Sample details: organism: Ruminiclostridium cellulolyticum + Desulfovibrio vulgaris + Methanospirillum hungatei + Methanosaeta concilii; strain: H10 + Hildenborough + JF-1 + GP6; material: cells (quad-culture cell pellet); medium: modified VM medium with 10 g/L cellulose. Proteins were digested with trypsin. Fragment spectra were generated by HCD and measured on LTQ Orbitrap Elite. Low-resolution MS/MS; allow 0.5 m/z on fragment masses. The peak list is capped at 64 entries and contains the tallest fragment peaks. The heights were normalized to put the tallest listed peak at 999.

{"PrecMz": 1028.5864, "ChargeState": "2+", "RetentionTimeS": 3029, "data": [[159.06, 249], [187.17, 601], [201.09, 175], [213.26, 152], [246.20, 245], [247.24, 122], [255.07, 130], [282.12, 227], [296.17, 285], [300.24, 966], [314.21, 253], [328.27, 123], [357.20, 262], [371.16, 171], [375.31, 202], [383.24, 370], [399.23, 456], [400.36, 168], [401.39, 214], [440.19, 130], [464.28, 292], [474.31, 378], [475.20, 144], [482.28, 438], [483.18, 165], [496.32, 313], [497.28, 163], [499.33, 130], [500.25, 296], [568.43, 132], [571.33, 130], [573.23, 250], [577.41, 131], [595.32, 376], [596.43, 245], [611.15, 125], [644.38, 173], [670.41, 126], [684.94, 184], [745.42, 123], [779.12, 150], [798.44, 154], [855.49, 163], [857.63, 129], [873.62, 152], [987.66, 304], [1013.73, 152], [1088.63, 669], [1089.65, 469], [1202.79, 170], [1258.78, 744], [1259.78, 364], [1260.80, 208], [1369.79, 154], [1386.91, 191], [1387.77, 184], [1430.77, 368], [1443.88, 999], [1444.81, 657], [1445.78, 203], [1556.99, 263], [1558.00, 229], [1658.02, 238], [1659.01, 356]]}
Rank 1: SVIVTLGQGITNGATAVVEVK
ID confidence: confident, 99%
Modifications: none
Chemical formula: C90H158N24O30
Calculated monoisotopic mass: 2055.1576 Da
Error: +0.3 ppm
Explained intensity: 68%
Bonds covered: 17 of 20
Peak assignments: 159.06 -> a2, 187.17 -> b2, 246.20 -> y2, 282.12 -> b3-H2O, 300.24 -> b3, 357.20 -> y3-H2O, 375.31 -> y3, 399.23 -> b4, 400.36 -> b4 iso1, 474.31 -> y4, 475.20 -> y4 iso1, 482.28 -> b5-H2O, 483.18 -> b5-H2O iso1, 500.25 -> b5, 573.23 -> y5, 595.32 -> b6-H2O, 644.38 -> y6, 670.41 -> b7, 745.42 -> y7, 779.12 -> y16++, 798.44 -> b8, 855.49 -> b9, 873.62 -> y9, 987.66 -> y10, 1088.63 -> y11, 1089.65 -> y11 iso1, 1258.78 -> y13, 1259.78 -> y13 iso1, 1369.79 -> y14-NH3, 1386.91 -> y14, 1387.77 -> y14 iso1, 1443.88 -> y15, 1444.81 -> y15 iso1, 1556.99 -> y16, 1558.00 -> y16 iso1, 1658.02 -> y17